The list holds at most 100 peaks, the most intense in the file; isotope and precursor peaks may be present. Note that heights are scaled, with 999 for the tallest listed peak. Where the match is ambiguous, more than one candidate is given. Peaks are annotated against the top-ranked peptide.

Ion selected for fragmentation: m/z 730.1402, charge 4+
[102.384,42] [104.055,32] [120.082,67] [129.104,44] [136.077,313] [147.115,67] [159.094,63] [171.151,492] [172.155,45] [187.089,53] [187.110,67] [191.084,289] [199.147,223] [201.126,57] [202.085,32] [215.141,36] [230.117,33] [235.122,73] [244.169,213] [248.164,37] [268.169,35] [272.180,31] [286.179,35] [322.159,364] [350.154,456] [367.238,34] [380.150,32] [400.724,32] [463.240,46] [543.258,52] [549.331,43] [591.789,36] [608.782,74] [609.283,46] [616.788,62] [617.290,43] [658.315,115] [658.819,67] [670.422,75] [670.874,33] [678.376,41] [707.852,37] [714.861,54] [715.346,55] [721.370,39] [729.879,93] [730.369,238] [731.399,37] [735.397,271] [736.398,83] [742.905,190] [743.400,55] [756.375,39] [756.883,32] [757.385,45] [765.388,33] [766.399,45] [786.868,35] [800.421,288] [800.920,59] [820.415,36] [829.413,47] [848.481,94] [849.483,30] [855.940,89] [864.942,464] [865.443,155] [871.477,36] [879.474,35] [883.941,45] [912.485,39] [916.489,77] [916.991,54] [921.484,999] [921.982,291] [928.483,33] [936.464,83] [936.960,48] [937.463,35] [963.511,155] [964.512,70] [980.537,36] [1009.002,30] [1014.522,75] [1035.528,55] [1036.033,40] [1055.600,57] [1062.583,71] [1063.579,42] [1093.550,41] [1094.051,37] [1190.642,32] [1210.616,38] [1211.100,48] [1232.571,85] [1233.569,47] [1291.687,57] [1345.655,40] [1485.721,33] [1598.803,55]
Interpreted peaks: 104.06 (immonium M), 129.10 (y1-H2O), 147.12 (y1), 171.15 (a2), 172.16 (a2 isotope), 199.15 (b2), 248.16 (y2), 268.17 (b3-H2O), 286.18 (b3), 367.24 (b4-H2O), 549.33 (y5), 678.38 (y6), 707.85 (b13 2+), 735.40 (y7), 736.40 (y7 isotope), 757.39 (b14 2+), 848.48 (y8), 849.48 (y8 isotope), 928.48 (b17 2+), 963.51 (y9), 964.51 (y9 isotope), 1035.53 (b19 2+), 1036.03 (b19 2+ isotope), 1062.58 (y10), 1063.58 (y10 isotope), 1093.55 (y20 2+), 1094.05 (y20 2+ isotope), 1190.64 (y11), 1210.62 (y22 2+), 1291.69 (y12)
Suggested sequence: VVSVIPHPDSDHMVITQVDIGESTLTK
P(correct): 0.50
Could also be: VVSVLPHPDSDHMVITQVDIGESTLTK 0.50
The sequence fits with Ile and with Leu.

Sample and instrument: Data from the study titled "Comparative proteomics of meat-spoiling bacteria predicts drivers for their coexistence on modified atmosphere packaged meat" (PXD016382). The sample: material: bacterial cells; medium: meat simulation medium; time: exponential growth phase. The protein sample was treated with trypsin for digestion. Mass spectrometer Q Exactive HF-X, fragmentation HCD.